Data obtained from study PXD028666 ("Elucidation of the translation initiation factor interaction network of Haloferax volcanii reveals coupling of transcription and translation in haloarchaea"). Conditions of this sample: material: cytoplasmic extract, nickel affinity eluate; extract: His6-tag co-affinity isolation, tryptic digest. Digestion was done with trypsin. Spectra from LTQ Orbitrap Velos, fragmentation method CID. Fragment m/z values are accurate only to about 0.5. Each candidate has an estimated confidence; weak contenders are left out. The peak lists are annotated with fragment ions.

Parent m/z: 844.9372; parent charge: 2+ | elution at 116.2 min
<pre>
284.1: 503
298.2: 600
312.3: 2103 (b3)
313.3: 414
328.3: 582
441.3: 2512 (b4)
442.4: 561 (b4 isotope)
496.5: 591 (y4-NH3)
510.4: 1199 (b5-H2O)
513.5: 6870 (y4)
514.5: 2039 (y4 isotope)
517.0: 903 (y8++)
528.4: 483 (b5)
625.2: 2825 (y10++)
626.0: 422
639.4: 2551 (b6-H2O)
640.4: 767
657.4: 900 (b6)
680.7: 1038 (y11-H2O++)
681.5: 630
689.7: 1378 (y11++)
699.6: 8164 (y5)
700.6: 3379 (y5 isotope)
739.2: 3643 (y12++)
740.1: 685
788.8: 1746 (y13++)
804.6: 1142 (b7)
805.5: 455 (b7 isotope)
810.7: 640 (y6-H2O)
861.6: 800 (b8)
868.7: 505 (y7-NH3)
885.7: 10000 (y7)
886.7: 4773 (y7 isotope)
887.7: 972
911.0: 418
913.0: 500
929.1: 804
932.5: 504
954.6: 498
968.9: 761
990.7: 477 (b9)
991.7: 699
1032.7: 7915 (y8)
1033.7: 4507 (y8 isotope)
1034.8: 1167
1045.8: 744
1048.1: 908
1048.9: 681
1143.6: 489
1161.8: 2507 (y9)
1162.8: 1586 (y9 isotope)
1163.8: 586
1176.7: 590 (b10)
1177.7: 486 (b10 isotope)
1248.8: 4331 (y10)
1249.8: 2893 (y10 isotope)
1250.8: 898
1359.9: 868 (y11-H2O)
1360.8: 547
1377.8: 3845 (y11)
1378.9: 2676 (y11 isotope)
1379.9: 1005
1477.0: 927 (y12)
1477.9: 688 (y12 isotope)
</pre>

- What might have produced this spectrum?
  1) [Acetyl]-AVVESEFGEWPLKR, high, 99%

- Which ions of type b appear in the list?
  b3, b4, b5, b6, b7, b8, b9 and b10.